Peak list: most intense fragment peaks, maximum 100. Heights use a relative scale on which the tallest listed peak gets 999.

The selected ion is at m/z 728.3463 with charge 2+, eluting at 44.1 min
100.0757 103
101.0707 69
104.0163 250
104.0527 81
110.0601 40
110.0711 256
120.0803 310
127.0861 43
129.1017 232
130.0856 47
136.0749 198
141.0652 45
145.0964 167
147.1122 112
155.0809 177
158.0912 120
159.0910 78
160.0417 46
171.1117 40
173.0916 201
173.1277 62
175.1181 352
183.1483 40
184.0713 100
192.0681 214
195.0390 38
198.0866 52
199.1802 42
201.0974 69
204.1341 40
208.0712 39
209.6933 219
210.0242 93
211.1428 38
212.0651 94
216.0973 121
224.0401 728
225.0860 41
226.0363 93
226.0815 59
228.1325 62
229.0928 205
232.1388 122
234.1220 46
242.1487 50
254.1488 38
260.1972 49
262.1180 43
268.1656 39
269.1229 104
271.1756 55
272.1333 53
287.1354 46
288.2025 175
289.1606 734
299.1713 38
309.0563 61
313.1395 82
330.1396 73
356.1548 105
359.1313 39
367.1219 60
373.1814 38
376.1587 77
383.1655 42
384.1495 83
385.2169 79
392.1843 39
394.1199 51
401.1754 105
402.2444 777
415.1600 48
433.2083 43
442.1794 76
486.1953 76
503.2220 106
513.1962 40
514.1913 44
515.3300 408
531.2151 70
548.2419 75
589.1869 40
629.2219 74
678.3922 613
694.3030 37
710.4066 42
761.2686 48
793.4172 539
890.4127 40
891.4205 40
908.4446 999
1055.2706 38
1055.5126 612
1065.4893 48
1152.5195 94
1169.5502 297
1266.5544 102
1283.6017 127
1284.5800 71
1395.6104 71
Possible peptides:
  ATNNFDDYILGGR [0.99]
Modified residues: none
Calculated mass: 1454.6790 Da
Bond coverage: 11 of 12
Precursor neutral mass: 1454.678 Da
Interpreted peaks: 175.1181 = y1, 232.1388 = y2, 289.1606 = y3, 402.2444 = y4, 515.3300 = y5, 678.3922 = y6, 793.4172 = y7, 908.4446 = y8, 1055.5126 = y9, 1169.5502 = y10, 1283.6017 = y11, 173.0916 = b2, 287.1354 = b3, 401.1754 = b4, 548.2419 = b5, 158.0912 = y1-NH3, 272.1333 = y3-NH3, 385.2169 = y4-NH3, 891.4205 = y8-NH3, 1152.5195 = y10-NH3, 1266.5544 = y11-NH3, 155.0809 = b2-H2O, 269.1229 = b3-H2O, 383.1655 = b4-H2O, 384.1495 = b4-NH3, 531.2151 = b5-NH3, 761.2686 = b7-NH3, 145.0964 = a2, 373.1814 = a4, 171.1117 = internal LG, 198.0866 = internal TN-H2O, 201.0974 = internal NN-CO, 216.0973 = internal TN, 228.1325 = internal LGG, 229.0928 = internal NN, 234.1220 = internal NF-CO, 262.1180 = internal NF, 330.1396 = internal TNN, 376.1587 = internal NNF, 394.1199 = internal DDY, 120.0803 = imm(F), 136.0749 = imm(Y)

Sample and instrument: Proteins were subjected to digestion with trypsin. Spectra were acquired on Q Exactive HF.